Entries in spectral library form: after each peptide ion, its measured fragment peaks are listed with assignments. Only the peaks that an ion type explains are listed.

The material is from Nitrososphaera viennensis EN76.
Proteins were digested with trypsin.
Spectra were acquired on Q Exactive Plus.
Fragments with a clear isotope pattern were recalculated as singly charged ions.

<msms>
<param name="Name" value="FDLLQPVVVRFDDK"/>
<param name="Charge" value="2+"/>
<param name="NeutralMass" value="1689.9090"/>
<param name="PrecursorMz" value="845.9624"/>
<mz>120.0809 129.1025 147.1130 197.1288 199.1809 227.1746 229.1174 235.1088 242.1496 262.1385 263.1023 342.2040 348.1905 355.2354 376.1867 461.2767 489.2715 537.7984 592.8250 593.3174 617.3301 779.4131 878.4767 1074.5944 1185.6364 1202.6533 1315.7351 1429.7712</mz>
<I>71 41 39 18 17 37 26 11 79 73 240 19 12 16 540 55 112 15 38 51 34 19 24 999 74 191 18 16</I>
<annotation>"immonium F" "y1-18" "y1" "int(PV)" "int(LL-28)" "int(LL)" "int(DL)" "a2" "int(LQ)" "y2" "b2" "int(DLL)" "a3" "int(LLQ)" "b3" "a4" "b4" "y9^2+" "y10-18^2+" "y10-17^2+" "b5" "y6" "y7" "y9" "y10-17" "y10" "y11" "b12"</annotation>
</msms>
Confidence: very strong, 99%

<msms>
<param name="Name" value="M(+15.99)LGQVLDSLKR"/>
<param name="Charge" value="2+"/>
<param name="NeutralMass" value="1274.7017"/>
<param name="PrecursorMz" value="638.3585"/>
<mz>101.1082 175.1190 183.1124 201.1239 229.1178 233.1323 261.1266 318.1506 328.1843 503.3298 606.3600 618.3539 731.4377 830.5054 1015.5865</mz>
<I>56 370 42 47 71 999 339 58 54 244 58 229 411 400 695</I>
<annotation>"immonium K" "y1" "int(SL-18)" "int(SL)" "int(LD)" "a2" "b2" "b3" "int(VLD)" "y4" "p-64^2+" "y5" "y6" "y7" "y9"</annotation>
</msms>
Confidence: very strong, 99%